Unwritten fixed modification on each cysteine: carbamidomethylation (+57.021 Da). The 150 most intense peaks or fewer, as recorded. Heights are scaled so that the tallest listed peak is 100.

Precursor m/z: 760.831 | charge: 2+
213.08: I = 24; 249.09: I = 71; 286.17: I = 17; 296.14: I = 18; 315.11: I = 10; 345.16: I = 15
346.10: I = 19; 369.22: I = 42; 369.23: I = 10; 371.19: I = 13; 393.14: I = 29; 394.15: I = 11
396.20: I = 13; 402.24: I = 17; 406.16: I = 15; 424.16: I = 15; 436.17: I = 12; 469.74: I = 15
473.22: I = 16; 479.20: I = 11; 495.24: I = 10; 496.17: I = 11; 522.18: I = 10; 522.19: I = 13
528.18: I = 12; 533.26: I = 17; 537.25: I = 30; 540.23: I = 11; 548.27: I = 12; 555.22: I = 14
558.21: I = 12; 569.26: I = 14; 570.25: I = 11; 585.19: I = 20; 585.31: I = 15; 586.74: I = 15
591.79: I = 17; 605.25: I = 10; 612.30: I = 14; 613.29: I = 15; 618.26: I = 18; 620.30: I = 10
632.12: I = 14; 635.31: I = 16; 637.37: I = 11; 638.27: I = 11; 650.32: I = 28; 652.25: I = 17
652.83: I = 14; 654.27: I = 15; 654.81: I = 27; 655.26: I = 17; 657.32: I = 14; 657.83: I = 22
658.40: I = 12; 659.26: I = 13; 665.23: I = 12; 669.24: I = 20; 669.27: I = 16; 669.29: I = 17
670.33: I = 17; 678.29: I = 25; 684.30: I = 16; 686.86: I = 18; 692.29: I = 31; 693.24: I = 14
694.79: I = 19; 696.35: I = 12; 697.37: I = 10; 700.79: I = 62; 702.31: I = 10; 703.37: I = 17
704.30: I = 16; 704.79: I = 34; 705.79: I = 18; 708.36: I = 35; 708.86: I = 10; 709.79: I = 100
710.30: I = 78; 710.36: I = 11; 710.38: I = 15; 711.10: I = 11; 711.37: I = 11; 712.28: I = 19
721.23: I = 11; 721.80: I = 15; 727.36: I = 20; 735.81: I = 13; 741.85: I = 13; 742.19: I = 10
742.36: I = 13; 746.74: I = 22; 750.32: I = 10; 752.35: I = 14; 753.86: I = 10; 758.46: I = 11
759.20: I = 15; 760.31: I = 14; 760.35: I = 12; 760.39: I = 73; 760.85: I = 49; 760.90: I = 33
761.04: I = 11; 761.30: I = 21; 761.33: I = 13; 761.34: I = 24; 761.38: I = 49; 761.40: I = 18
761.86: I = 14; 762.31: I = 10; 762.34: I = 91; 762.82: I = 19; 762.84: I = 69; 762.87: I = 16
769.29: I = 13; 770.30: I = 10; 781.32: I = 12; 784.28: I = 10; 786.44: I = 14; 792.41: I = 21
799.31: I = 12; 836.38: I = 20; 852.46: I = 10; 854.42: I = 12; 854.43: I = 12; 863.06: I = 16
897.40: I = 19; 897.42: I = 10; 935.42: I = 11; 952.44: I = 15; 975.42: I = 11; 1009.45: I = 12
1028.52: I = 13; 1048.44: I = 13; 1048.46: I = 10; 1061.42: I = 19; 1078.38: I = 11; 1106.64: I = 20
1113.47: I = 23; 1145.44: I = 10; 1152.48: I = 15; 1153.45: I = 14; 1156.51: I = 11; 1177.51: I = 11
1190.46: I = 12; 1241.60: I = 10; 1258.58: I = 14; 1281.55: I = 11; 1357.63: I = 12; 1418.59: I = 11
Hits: {"IACQFCEQDPPR": "probable, 90%"}
Modifications: only the fixed ones
Theoretical neutral mass: 1519.6548 Da
Cleavages seen: 5 of 11
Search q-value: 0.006
Source protein: Probable E3 ubiquitin-protein ligase MID2 (MID2, Q9UJV3)
Residues whose order the peaks leave open: A2-C3, F5-E7, Q8-D9, P10-R12
Explained peaks: 369.22 y3 +PPR, 612.30 y5 +QD, 1048.44 y8 +FCE, 704.30 y11(2+) +ACQ, 345.16 b3 +IAC, 473.22 b4 +Q

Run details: Biological source: Homo sapiens. Conditions of this sample: material: esophagogastric junction tissue. Proteins were cut into peptides with trypsin. The mass spectrometer used for acquisition was autoflex.